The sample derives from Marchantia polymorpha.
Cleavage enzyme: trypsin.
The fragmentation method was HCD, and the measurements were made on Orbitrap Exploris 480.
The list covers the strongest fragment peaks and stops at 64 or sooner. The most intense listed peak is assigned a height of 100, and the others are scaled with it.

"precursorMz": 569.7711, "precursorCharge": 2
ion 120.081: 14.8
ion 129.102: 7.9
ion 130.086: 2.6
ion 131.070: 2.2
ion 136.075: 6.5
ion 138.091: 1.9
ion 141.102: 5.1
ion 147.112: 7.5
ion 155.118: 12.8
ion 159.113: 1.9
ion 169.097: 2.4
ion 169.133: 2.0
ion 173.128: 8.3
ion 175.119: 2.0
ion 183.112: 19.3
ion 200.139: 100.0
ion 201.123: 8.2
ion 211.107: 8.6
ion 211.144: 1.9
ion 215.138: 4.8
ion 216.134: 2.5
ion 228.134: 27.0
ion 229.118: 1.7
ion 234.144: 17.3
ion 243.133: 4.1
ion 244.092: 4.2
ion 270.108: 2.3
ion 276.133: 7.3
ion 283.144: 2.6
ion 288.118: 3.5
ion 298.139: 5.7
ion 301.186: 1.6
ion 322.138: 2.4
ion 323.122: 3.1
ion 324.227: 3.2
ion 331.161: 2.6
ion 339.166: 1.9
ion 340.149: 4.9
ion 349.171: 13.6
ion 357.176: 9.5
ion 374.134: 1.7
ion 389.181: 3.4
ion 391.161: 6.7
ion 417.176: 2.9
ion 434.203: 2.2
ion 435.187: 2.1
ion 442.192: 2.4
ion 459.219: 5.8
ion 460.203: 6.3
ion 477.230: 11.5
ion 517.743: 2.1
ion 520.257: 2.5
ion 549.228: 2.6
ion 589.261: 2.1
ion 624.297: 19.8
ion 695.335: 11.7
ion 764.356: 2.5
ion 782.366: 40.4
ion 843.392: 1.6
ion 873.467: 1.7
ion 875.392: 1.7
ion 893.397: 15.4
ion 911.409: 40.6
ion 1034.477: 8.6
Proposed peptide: NLESAFQDSK
Est. probability: 99%
Close rivals: nothing close
PTMs: none | Elemental formula: C48H75N13O19 | Monoisotopic mass: 1137.5302 Da | Intensity explained: 76% | Bonds covered: 8 of 9 | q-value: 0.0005 | Protein: Uncharacterized protein (AXG93_2415s1240, A0A176VWL9) | Protein positions: 52-61 | Measured neutral mass: 1137.528 Da | Residues whose order the peaks leave open: N1-L2
Fragment ions: a2 200.139, y8 911.409, y7 782.366, b2 228.134, y5 624.297, y2 234.144, y8-H2O 893.397, imm. F 120.081, y3 349.171, y6 695.335, y4 477.230, b3 357.176, b2-NH3 211.107, y1-H2O 129.102, y1 147.112, int. FQ 276.133, int. FQD 391.161, y4-NH3 460.203, y4-H2O 459.219, b3-NH3 340.149, int. LE-CO 215.138, int. QD 244.092, int. LE 243.133, int. ESA 288.118, y3-H2O 331.161, y1-NH3 130.086, y7-H2O 764.356, y2-H2O 216.134, int. ESA-H2O 270.108, int. SAFQ 434.203, int. ESAF 435.187, b3-H2O 339.166